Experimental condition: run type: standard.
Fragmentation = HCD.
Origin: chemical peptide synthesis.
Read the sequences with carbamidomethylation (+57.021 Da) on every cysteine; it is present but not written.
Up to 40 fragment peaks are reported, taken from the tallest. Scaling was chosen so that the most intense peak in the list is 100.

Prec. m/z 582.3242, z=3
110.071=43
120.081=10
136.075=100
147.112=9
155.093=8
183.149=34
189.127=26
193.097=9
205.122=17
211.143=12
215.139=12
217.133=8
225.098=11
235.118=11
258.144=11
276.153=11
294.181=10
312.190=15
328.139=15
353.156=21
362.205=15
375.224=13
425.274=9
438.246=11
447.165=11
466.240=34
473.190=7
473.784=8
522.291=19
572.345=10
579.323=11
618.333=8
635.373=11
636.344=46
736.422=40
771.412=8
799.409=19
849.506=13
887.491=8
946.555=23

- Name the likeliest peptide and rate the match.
  HSQLIGYPITLFVEK - 99%

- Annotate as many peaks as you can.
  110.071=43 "immonium H"
120.081=10 "immonium F"
136.075=100 "immonium Y"
147.112=9 "y1"
155.093=8 "n/a"
183.149=34 "internal-PI-CO"
189.127=26 "n/a"
193.097=9 "n/a"
205.122=17 "n/a"
211.143=12 "internal-PI"
215.139=12 "internal-IT"
217.133=8 "n/a"
225.098=11 "b2"
235.118=11 "n/a"
258.144=11 "y2-H2O"
276.153=11 "y2"
294.181=10 "internal-PIT-H2O"
312.190=15 "internal-PIT"
328.139=15 "n/a"
353.156=21 "b3"
362.205=15 "internal-TLF"
375.224=13 "y3"
425.274=9 "internal-PITL"
438.246=11 "a4"
447.165=11 "n/a"
466.240=34 "b4"
473.190=7 "n/a"
473.784=8 "y8^2+"
522.291=19 "y4"
572.345=10 "internal-PITLF"
579.323=11 "b5"
618.333=8 "b6-H2O"
635.373=11 "y5"
636.344=46 "b6"
736.422=40 "y6"
771.412=8 "a7"
799.409=19 "b7"
849.506=13 "y7"
887.491=8 "n/a"
946.555=23 "y8"

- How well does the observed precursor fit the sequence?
  The calculated m/z is 582.3259, so the error is -3.0 ppm.

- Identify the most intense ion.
  For m/z 136.075, the assignment is immonium Y: the immonium ion of tyrosine.

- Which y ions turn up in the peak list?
  y1, y2, y3, y4, y5, y6, y7 and y8.

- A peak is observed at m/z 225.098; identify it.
  At m/z 225.098: b2, corresponding to the first 2 residues (HS), charge 1+.